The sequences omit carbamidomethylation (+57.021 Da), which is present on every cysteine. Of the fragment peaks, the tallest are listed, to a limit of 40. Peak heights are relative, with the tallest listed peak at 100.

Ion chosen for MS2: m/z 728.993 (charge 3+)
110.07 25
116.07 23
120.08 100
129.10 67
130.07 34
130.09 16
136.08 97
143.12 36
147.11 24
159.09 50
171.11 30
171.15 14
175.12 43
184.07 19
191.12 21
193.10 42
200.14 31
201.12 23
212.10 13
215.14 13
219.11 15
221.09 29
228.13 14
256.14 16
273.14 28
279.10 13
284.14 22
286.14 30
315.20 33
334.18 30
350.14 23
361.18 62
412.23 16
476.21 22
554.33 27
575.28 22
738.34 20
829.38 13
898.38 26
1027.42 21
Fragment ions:
  147.11 y_1 +K
  412.23 y_4 +GHA
  829.38 y_8
  129.10 y_1-H2O
  130.09 y_1-NH3
  200.14 y_2-H2O
  201.12 y_2-NH3
  273.14 a_2
  350.14 int DYA
  110.07 immonium H
  120.08 immonium F
  136.08 immonium Y
  159.09 immonium W
Best hit: NWDYAM(+15.99)LVEAFNSTDGHAK - 0.60; or anything else - 0.40
Neutral mass: 2183.957 Da

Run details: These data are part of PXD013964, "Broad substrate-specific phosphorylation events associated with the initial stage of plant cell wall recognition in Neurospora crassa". Sample organism: Neurospora crassa. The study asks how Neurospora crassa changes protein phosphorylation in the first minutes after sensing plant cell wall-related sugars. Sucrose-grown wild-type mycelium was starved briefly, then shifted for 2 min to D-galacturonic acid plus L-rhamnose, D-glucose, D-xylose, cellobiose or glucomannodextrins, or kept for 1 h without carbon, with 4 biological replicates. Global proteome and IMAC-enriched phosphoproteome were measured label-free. Conditions of this sample: strain: FGSC 2489; genotype: wild type; medium: Vogel's salts, pre-grown on 2% sucrose; treatment: D-galacturonic acid + L-rhamnose; dose: 1 mM each; time: 2 minute. Cleavage enzyme: trypsin. Spectra from Q Exactive.